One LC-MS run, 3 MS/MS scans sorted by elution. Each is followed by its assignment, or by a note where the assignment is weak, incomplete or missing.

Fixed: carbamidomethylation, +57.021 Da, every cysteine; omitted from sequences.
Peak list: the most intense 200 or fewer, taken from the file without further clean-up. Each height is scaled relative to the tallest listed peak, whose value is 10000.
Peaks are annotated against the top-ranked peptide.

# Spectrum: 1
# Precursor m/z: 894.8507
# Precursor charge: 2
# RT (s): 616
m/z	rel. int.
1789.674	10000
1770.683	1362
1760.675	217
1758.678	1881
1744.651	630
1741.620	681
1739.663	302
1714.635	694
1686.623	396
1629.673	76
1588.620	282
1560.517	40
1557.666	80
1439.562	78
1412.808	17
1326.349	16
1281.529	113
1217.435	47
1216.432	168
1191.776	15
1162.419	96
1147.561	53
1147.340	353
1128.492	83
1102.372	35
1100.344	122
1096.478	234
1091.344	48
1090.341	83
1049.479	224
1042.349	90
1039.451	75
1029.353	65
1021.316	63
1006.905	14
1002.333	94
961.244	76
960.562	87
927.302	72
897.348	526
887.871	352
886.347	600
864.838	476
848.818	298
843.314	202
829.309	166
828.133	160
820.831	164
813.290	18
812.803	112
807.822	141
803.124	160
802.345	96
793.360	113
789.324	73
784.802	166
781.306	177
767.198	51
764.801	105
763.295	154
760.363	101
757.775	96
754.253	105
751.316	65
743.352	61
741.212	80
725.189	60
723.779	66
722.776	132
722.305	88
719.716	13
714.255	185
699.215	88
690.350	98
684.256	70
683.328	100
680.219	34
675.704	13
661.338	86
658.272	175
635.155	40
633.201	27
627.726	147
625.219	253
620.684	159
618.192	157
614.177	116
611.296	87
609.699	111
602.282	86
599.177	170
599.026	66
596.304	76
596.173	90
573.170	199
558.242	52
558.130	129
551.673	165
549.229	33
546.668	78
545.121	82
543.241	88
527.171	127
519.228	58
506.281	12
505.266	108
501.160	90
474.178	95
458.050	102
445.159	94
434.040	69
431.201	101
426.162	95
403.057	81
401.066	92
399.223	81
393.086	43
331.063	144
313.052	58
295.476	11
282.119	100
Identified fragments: nothing assigned
Candidate: no peptide assigned

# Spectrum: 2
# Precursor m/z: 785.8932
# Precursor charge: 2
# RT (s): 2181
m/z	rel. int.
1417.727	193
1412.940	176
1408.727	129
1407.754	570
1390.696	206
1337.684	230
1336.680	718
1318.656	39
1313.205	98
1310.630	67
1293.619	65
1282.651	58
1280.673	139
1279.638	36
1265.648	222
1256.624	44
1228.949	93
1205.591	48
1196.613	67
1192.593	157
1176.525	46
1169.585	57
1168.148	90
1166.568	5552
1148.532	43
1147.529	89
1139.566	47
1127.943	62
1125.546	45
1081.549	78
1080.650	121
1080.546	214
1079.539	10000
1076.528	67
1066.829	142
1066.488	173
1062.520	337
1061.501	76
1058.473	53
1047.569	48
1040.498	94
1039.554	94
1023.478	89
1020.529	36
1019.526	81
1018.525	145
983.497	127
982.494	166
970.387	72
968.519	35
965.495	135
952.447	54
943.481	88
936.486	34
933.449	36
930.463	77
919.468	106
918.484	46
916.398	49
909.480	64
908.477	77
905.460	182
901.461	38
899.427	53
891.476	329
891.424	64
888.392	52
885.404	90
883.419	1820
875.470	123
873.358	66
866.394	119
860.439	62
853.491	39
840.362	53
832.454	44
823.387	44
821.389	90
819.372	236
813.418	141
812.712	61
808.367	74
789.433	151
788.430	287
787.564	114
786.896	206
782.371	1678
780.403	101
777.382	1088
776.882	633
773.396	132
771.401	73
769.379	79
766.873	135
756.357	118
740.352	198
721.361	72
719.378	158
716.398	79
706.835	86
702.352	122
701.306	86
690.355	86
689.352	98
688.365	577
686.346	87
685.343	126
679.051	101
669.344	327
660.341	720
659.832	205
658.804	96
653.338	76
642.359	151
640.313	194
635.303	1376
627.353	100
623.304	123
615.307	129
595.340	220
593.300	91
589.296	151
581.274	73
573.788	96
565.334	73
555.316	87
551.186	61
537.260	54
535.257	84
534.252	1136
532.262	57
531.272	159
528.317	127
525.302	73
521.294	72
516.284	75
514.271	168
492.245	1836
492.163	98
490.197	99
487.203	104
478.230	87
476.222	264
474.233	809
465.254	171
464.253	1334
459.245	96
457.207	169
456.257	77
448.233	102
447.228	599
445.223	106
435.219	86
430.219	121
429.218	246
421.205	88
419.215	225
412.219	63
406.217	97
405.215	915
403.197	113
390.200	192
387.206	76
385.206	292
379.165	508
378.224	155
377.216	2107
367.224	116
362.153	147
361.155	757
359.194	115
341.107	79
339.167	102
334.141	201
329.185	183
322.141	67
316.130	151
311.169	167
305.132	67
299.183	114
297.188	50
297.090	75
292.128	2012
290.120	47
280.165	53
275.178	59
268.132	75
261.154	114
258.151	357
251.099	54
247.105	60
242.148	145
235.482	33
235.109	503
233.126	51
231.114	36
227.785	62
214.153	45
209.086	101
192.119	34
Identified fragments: nothing assigned
Candidate: no confident match

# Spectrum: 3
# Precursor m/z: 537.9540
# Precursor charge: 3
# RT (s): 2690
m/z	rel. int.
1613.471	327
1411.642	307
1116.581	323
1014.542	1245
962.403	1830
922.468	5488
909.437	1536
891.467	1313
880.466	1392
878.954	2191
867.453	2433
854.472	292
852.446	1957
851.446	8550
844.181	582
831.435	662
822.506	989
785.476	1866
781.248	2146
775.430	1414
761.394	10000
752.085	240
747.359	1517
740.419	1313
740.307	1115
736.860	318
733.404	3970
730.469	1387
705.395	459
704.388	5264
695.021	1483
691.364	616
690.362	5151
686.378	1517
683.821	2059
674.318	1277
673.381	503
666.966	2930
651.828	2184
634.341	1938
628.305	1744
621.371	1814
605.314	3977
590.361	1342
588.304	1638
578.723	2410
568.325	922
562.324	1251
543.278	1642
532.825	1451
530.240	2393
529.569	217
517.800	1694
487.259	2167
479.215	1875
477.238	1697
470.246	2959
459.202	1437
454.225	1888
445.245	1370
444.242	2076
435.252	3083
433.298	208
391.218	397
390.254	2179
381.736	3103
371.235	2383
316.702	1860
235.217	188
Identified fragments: y3-H2O 371.24; b5 543.28; y5 605.31; y6-H2O 686.38; b6 690.36; b6 isotope 691.36; y6 704.39; y6 isotope 705.40; a7 733.40; b7 761.39; y7 851.45; y7 isotope 852.45
Candidate: SRAEVFAFVESELK
Assignment confidence: 80%

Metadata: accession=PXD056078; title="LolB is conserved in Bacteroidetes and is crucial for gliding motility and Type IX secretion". Sample from Flavobacterium johnsoniae. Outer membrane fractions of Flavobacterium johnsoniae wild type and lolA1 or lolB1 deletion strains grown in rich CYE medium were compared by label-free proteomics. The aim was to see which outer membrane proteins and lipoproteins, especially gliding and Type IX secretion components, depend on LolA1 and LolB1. Protease for the digest: trypsin. The instrument in this experiment was timsTOF Pro.